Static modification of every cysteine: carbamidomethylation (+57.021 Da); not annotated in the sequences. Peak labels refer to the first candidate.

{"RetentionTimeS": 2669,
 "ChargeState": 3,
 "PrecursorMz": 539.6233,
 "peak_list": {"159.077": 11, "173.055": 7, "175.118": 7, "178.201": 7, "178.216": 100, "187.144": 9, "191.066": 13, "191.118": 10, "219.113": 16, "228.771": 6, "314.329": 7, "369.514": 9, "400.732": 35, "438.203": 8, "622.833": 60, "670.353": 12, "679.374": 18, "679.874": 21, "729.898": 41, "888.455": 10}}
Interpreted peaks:
- y1 +R, 175.12
- y6 2+, 400.73
- y9 2+ +SK[GG]D, 622.83
- y10 2+ +L, 679.37
- y11 2+ +T, 729.90
- b2 +SA, 159.08
- y5-NH3, 670.35
- y10 2+ 13C, 679.87
Ranking:
1) SATLSK[GG]DIRPVCR, 90%
Formula: C66H117N23O22S
Calculated mass: 1615.8464 Da
Precursor mass error: +1.0 ppm
Cleavages seen: 5 of 12
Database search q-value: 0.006
Precursor neutral mass: 1615.848 Da
Termini: one end was not made by the enzyme

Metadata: Sample organism: Homo sapiens. Enzyme used for proteolysis: trypsin. The spectra come from Orbitrap Fusion Lumos, and fragmentation was by HCD.